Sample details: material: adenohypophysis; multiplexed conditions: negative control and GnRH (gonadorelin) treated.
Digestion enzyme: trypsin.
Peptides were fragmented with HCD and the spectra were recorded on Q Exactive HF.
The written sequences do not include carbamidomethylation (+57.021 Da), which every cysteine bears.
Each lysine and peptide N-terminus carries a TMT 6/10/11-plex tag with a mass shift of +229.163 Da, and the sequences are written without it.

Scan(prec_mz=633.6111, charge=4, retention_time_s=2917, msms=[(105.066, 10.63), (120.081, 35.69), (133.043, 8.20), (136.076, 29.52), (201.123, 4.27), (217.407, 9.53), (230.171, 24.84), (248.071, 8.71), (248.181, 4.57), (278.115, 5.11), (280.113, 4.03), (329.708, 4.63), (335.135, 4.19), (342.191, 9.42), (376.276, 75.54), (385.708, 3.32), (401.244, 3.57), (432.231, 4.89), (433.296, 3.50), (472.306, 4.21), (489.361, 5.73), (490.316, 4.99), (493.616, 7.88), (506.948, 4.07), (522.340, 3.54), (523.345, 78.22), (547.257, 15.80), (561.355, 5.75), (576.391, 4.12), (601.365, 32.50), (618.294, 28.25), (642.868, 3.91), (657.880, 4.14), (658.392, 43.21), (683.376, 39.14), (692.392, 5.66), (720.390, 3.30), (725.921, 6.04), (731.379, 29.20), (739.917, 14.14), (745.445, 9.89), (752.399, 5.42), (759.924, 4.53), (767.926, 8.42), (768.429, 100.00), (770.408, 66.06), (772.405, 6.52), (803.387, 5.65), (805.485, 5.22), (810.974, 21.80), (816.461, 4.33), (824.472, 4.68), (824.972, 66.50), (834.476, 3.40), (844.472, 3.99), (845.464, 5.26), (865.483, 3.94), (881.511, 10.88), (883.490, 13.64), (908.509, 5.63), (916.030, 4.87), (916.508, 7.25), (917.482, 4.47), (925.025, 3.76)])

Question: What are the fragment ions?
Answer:
ion	m/z
y1	376.276
y2	523.345
y3	683.376
y3^2	342.191
y4	770.408
y4^2	385.708
y5	883.490
b2	432.231
b3	547.257
b4	618.294
b5	731.379
b7^2	601.365
b8^2	658.392
b9^2	739.917
b10^2	768.429
b11^2	824.972
b12^2	881.511
b13^2	925.025
y4-18	752.399
y5-18	865.483
b11-17^2	816.461
b13-18^2	916.030
b13-17^2	916.508
int LS	201.123
int SC	248.071
int NY	278.115
int NYG	335.135
int KN	472.306
int KNYG	692.392
Imm-F	120.081
Imm-C(cam)	133.043
Imm-Y	136.076
whole tag	230.171

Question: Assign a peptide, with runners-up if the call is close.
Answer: {"SDDALLKNYGLLSCFK": "99%"}

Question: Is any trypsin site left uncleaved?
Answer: 1, located after K7.

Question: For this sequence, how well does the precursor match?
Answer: +3.1 ppm, based on a calculated m/z of 633.6091.